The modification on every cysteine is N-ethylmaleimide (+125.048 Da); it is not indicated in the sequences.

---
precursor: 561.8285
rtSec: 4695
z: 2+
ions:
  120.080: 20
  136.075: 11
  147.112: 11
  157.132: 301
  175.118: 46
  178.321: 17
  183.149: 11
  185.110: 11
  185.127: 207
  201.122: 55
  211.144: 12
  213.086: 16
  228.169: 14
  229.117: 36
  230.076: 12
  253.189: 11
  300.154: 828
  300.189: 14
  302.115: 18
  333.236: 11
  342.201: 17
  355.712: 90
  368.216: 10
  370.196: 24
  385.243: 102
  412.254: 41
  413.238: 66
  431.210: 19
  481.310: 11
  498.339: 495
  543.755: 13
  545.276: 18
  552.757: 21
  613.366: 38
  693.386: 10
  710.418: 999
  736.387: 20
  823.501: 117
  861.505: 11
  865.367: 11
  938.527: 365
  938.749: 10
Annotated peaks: 157.132 a2; 175.118 y1; 183.149 int(LP-CO); 185.127 b2; 201.122 int(LD-CO); 211.144 int(LP); 213.086 int(PD); 229.117 int(LD); 300.154 b3; 342.201 int(LDL); 355.712 y6^2; 385.243 a4; 412.254 y7^2; 413.238 b4; 481.310 y4-NH3; 498.339 y4; 613.366 y5; 693.386 y6-NH3; 710.418 y6; 823.501 y7; 938.527 y8
Suggested sequence: ALDLPDPLLR (0.99)
PTMs: none; Elemental formula: C51H87N13O15; Monoisotopic mass: 1121.6445 Da; Mass error: -1.8 ppm; Explained intensity: 93%; Bond coverage: 6 of 9; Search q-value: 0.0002

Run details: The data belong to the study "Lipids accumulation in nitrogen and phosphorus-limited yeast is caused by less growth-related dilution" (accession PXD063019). The study covers Yarrowia lipolytica and Rhodotorula toruloides. Experimental condition: strain: IFO0880; material: cells; method: label-free data-dependent acquisition, Orbitrap Fusion Lumos. Protease: trypsin. Fragmentation type: HCD.